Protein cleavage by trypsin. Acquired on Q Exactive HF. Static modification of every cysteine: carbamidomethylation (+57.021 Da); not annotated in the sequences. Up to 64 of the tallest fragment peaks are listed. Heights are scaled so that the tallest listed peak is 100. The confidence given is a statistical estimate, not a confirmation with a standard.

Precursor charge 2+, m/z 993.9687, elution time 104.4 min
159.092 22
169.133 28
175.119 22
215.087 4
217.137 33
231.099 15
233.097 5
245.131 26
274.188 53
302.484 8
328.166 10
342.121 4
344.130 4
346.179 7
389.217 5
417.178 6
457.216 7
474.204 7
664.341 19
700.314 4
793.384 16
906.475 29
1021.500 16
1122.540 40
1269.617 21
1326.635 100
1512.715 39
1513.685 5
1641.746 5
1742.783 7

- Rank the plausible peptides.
  1. LMTEWGFTDLEFQDVR - 99%

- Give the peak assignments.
  - 1326.635: y11
- 274.188: y2
- 1122.540: y9
- 1512.715: y12
- 217.137: a2
- 906.475: y7
- 245.131: b2
- 159.092: W immonium
- 175.119: y1
- 1269.617: y10
- 664.341: y5
- 1021.500: y8
- 793.384: y6
- 231.099: int TE
- 328.166: b3-18
- 457.216: b4-18
- 1742.783: y14
- 346.179: b3
- 417.178: int TEW
- 1641.746: y13
- 389.217: y3
- 233.097: int MT
- 215.087: int MT-18
- 700.314: b6-18

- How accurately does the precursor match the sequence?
  The error is +1.8 ppm, given a calculated m/z of 993.9669.